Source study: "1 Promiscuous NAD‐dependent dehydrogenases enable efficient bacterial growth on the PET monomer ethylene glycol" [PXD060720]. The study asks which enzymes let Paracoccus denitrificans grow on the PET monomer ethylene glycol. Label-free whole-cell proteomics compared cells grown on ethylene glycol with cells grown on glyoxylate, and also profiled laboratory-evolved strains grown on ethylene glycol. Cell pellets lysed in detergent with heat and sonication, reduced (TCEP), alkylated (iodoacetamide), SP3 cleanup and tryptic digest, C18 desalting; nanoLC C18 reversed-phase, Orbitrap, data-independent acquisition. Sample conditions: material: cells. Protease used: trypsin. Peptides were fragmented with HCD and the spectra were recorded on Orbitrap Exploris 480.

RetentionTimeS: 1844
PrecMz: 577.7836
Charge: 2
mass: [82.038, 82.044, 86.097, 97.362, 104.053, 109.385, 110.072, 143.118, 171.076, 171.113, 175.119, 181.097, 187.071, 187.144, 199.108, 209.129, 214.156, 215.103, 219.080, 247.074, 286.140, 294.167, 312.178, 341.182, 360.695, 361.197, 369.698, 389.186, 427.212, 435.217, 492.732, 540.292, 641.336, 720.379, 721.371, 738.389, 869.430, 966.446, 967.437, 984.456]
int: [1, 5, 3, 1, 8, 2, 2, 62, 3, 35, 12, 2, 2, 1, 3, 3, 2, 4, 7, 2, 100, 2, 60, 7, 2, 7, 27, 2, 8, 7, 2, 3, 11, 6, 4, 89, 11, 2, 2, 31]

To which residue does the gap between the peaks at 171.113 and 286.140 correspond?
The gap equals 115.027 and corresponds to aspartate (D), which has a residue mass of 115.027.

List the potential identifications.
1) AVDMPTIDHR - almost certain

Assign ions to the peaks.
ion	m/z
y1+	175.119
y2+	312.178
y4+	540.292
y5+	641.336
y6+	738.389
y6++	369.698
y7+	869.430
y7++	435.217
y8+	984.456
y8++	492.732
b2+	171.113
b3+	286.140
y2-H2O+	294.167
y6-H2O+	720.379
y6-H2O++	360.695
y8-H2O+	966.446
y8-NH3+	967.437
a2+	143.118
PT-H2O internal	181.097
PT internal	199.108
VD internal	215.103
DM-CO internal	219.080
DM internal	247.074
L/I immonium	86.097
M immonium	104.053
H immonium	110.072

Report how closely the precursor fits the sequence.
m/z (calc) = 577.7848; error = -2.0 ppm.